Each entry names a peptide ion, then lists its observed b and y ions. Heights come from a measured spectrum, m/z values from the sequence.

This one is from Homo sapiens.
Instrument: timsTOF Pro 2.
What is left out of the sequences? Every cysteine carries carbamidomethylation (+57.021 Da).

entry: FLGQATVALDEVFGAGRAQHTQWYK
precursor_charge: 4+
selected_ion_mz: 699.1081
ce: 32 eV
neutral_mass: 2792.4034
mzs: [310.176, 517.277, 609.312, 637.823, 701.852, 725.362, 775.387, 788.430, 824.921, 889.442, 946.956, 1003.498, 1039.016, 1145.584]
intensities: [5820, 7240, 4179, 9774, 6342, 4253, 9999, 6791, 9701, 9403, 5000, 6640, 5971, 5746]
label: ["y2", "b5", "y9 2+", "y10 2+", "y12 2+", "y5", "y13 2+", "b8", "y14 2+", "y15 2+", "y16 2+", "y17 2+", "y18 2+", "b11"]

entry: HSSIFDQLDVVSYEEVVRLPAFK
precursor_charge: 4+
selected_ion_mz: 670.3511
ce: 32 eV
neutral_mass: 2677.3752
mzs: [288.181, 294.181, 344.158, 408.188, 425.214, 462.271, 465.300, 522.243, 571.777, 572.283, 575.355, 594.343, 675.874, 687.310, 719.390, 768.925, 815.368, 818.459, 830.525, 875.972, 928.452, 929.593, 932.514, 1043.479, 1052.521, 1058.636, 1142.548, 1187.678, 1241.616, 1350.742]
intensities: [1631, 3877, 3015, 3415, 2215, 1600, 2185, 4030, 2307, 4985, 738, 3108, 3784, 4184, 9999, 7782, 3537, 5444, 4091, 3508, 2707, 2400, 2922, 3784, 308, 1507, 1600, 1846, 2492, 1384]
label: ["y5 2+", "y2", "b6 2+", "b7 2+", "b4", "y4", "y8 2+", "b9 2+", "b10 2+", "b5", "y5", "y10 2+", "y11 2+", "b6", "y12 2+", "y13 2+", "b7", "y14 2+", "y7", "y15 2+", "b8", "y8", "y16 2+", "b9", "b18 2+", "y9", "b10", "y10", "b11", "y11"]

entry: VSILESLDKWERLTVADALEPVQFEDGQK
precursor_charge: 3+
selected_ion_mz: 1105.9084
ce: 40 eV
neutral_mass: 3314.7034
mzs: [524.259, 588.780, 835.959, 857.461, 978.525, 1008.523, 1047.510, 1070.586, 1135.107, 1176.553, 1230.132, 1289.637, 1300.678, 1360.674, 1546.738]
intensities: [8612, 6865, 8915, 5903, 4880, 9999, 7226, 4819, 5058, 6323, 7045, 4277, 3796, 5361, 4699]
label: ["y9 2+", "y10 2+", "b14 2+", "b8", "b17 2+", "y18 2+", "y9", "b19 2+", "b20 2+", "y10", "y21 2+", "y11", "b11", "y12", "y14"]

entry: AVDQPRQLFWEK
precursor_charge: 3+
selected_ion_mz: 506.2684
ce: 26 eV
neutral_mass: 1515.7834
mzs: [286.140, 462.235, 552.303, 609.303, 616.333, 673.846, 722.387, 723.380, 850.446, 908.495, 1006.547, 1103.600]
intensities: [1672, 3003, 4397, 2942, 4272, 9999, 2322, 4458, 2756, 2136, 1146, 2074]
label: ["b3", "y3", "y8 2+", "y4", "y9 2+", "y10 2+", "y5", "y11 2+", "y6", "b8", "y7", "y8"]

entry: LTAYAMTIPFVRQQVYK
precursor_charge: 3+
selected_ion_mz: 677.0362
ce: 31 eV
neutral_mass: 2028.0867
mzs: [286.176, 310.176, 409.245, 449.239, 520.277, 582.830, 639.372, 651.317, 689.896, 755.416, 790.935, 821.463, 865.449, 872.466, 907.985, 958.509, 1164.652, 1277.736]
intensities: [5390, 3435, 3000, 4348, 2347, 7607, 3435, 3913, 4087, 9999, 7953, 3740, 3869, 4912, 4956, 4738, 4174, 1695]
label: ["b3", "y2", "y3", "b4", "b5", "y9 2+", "y10 2+", "b6", "y11 2+", "y12 2+", "y13 2+", "y6", "b8", "y14 2+", "y15 2+", "y16 2+", "y9", "y10"]

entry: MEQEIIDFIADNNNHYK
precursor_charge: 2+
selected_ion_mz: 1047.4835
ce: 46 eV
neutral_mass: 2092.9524
mzs: [310.176, 389.149, 518.192, 631.276, 675.321, 744.360, 789.364, 859.387, 904.391, 975.428, 1088.512, 1119.539, 1235.580, 1350.607, 1463.691]
intensities: [9027, 6528, 4721, 4653, 4860, 5136, 4028, 7778, 5834, 5346, 4306, 6459, 3332, 9999, 4028]
label: ["y2", "b3", "b4", "b5", "y5", "b6", "y6", "b7", "y7", "y8", "y9", "b9", "y10", "y11", "y12"]

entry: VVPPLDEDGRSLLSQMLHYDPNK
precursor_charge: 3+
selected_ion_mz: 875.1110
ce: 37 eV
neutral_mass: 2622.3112
mzs: [199.144, 296.197, 358.208, 636.299, 696.380, 773.358, 1017.482, 1059.500, 1133.562, 1164.568, 1165.585, 1213.094]
intensities: [9999, 4973, 7485, 6035, 7485, 5419, 4414, 1787, 6254, 7431, 5976, 6869]
label: ["b2", "b3", "y3", "y5", "b13 2+", "y6", "y8", "y18 2+", "b20 2+", "y20 2+", "b11", "y21 2+"]

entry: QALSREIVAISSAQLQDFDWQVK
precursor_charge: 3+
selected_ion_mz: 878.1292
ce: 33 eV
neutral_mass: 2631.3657
mzs: [246.181, 374.240, 484.780, 541.322, 560.319, 584.838, 589.796, 628.354, 653.825, 663.872, 675.346, 727.902, 776.376, 784.444, 798.447, 822.414, 848.473, 897.515, 905.987, 937.441, 968.552, 979.521, 1065.500, 1081.636, 1117.084, 1130.074, 1168.668, 1178.584, 1194.103, 1243.637, 1306.643, 1326.738, 1454.796, 1464.712]
intensities: [5942, 7485, 5087, 9257, 3315, 6630, 4284, 6113, 7826, 6000, 3886, 6742, 5883, 9999, 4799, 4228, 6171, 2571, 3427, 3886, 4970, 5712, 8568, 2229, 5541, 7485, 3601, 3713, 8056, 6284, 2971, 3315, 1543, 7426]
label: ["y2", "y3", "b9 2+", "b10 2+", "y4", "b11 2+", "y9 2+", "b12 2+", "y10 2+", "b13 2+", "y5", "b14 2+", "y13 2+", "b15 2+", "b7", "y6", "b16 2+", "b8", "b17 2+", "y7", "b9", "b18 2+", "y8", "b10", "y19 2+", "b20 2+", "b11", "y9", "b21 2+", "b22 2+", "y10", "b13", "b14", "y12"]

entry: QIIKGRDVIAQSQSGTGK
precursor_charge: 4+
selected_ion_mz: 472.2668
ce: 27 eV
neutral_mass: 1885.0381
mzs: [225.121, 305.182, 355.234, 362.203, 406.243, 449.235, 455.777, 512.319, 538.291, 540.350, 547.838, 577.294, 611.867, 655.383, 664.326, 696.452, 702.365, 719.412, 792.385, 811.478, 910.547, 1023.631, 1094.668, 1222.727, 1437.817]
intensities: [1795, 1609, 2225, 4289, 3806, 9999, 5683, 5414, 4611, 3056, 3110, 2359, 5014, 3110, 3137, 1689, 3164, 3513, 1662, 778, 2198, 241, 1609, 429, 241]
label: ["y5 2+", "y3", "b3", "y4", "b7 2+", "y5", "b8 2+", "b9 2+", "y11 2+", "b5", "b10 2+", "y6", "b11 2+", "b12 2+", "y7", "b6", "y14 2+", "b13 2+", "y8", "b7", "b8", "b9", "b10", "b11", "b13"]

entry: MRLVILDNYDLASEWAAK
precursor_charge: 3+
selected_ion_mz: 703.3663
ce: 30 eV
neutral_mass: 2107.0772
mzs: [475.266, 478.273, 604.309, 613.385, 617.318, 691.341, 726.469, 762.378, 841.496, 875.462, 955.539, 990.489]
intensities: [4238, 8808, 3642, 4504, 7021, 2185, 5893, 8476, 1920, 9999, 3642, 3840]
label: ["y4", "b8 2+", "y5", "b5", "b10 2+", "y6", "b6", "y7", "b7", "y8", "b8", "y9"]

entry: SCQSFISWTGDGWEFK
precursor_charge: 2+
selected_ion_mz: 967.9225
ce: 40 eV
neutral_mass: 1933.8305
mzs: [248.070, 376.129, 463.161, 610.229, 723.313, 781.352, 810.345, 838.373, 939.421, 1125.500, 1212.532, 1325.616, 1472.684, 1559.717]
intensities: [6786, 1835, 9999, 5043, 5688, 5414, 3393, 8988, 8808, 3027, 8349, 5414, 2385, 5869]
label: ["b2", "b3", "b4", "b5", "b6", "y6", "b7", "y7", "y8", "y9", "y10", "y11", "y12", "y13"]

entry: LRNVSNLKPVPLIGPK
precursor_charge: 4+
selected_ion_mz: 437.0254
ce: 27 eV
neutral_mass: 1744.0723
mzs: [242.156, 244.166, 270.192, 301.187, 312.708, 384.235, 414.271, 463.283, 483.304, 511.809, 527.355, 561.343, 570.336, 588.379, 609.870, 624.408, 666.411, 684.379, 738.451, 751.464, 797.463, 816.501, 820.529, 925.558, 1121.679]
intensities: [367, 2408, 3674, 6694, 2408, 6572, 8695, 6611, 2612, 4897, 4245, 9999, 4980, 4897, 4204, 5019, 5063, 2285, 2326, 2654, 7797, 1795, 2654, 6855, 1795]
label: ["b4 2+", "y2", "b2", "y3", "y6 2+", "b3", "y4", "b8 2+", "b4", "b9 2+", "y5", "b10 2+", "b5", "y11 2+", "b11 2+", "y6", "b12 2+", "b6", "y14 2+", "b14 2+", "b7", "y15 2+", "y8", "b8", "b10"]

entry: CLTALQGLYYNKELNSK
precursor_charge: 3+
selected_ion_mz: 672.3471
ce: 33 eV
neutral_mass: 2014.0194
mzs: [375.170, 446.207, 579.793, 664.846, 687.349, 718.409, 728.875, 744.371, 785.417, 857.455, 871.460, 928.002, 995.516, 1158.579]
intensities: [8095, 7065, 6825, 7778, 4523, 7065, 6825, 793, 4602, 5078, 9999, 8173, 4919, 7699]
label: ["b3", "b4", "y9 2+", "y11 2+", "b6", "y6", "y12 2+", "b7", "y13 2+", "b8", "y15 2+", "y16 2+", "y8", "y9"]